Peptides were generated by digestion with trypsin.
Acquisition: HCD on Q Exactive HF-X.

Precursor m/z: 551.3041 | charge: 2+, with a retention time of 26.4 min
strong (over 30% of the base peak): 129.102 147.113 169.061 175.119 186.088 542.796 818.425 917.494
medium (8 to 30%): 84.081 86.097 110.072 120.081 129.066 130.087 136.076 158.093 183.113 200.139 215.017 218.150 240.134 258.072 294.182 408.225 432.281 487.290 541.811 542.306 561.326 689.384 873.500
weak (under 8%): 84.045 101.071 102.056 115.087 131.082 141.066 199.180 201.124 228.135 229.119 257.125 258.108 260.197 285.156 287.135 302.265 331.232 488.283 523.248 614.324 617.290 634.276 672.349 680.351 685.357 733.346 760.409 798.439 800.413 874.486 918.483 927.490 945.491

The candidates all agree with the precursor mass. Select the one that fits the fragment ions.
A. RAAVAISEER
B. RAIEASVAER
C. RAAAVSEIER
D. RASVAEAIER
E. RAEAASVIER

Answer: D
Matching the b and y ions to the spectrum gives 4 for A, 4 for B, 5 for C, 7 for D and 5 for E.

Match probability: 98%
Fragment ions:
84.045 imm. E-H2O
86.097 imm. L/I
102.056 imm. E
158.093 y1-NH3
175.119 y1
287.135 y2-NH3
488.283 y4
542.306 precursor-H2O^2
542.796 precursor-NH3^2
614.324 b6
685.357 b7
798.439 b8
927.490 b9
945.491 y9
Probably mixed in: GQVEQETLAK, charge 2, m/z 551.79; its peaks: y1 147.113, b2 186.088, y2 218.150, b3 285.156, y3 331.232, y4 432.281, y5 561.326, y6 689.384, y7 818.425, y8 917.494